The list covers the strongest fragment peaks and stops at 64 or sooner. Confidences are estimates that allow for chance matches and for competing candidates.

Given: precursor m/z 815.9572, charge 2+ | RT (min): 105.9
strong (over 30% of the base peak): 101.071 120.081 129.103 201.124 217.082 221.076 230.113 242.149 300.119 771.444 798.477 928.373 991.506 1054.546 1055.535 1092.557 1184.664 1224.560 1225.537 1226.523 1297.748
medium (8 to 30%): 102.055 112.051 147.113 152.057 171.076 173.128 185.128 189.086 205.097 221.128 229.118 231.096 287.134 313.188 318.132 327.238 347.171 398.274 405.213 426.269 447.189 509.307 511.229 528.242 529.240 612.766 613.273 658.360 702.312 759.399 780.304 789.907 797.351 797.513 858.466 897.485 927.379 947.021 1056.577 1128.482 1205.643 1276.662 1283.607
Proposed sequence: LAGLALTPFGKDIISD (almost certain, 99%)
Elemental formula: C75H123N17O23; Mass error: +1.3 ppm; Intensity explained: 25%; Bond coverage: 8 of 15; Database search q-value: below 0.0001; Precursor neutral mass: 1629.900 Da; Order not shown by the fragments: L1-A2, L4-A5, P8-D12, S15-D16
Peak identities: 221.08: y2, 991.51: y9, 1092.56: y10, 1205.64: y11, 185.13: b2, 242.15: b3, 426.27: b5, 1184.66: b12, 1297.75: b13, 398.27: a5, 313.19: internal AGLA, 120.08: imm. F

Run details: Protease for the digest: trypsin. Acquisition: HCD on Orbitrap Exploris 480.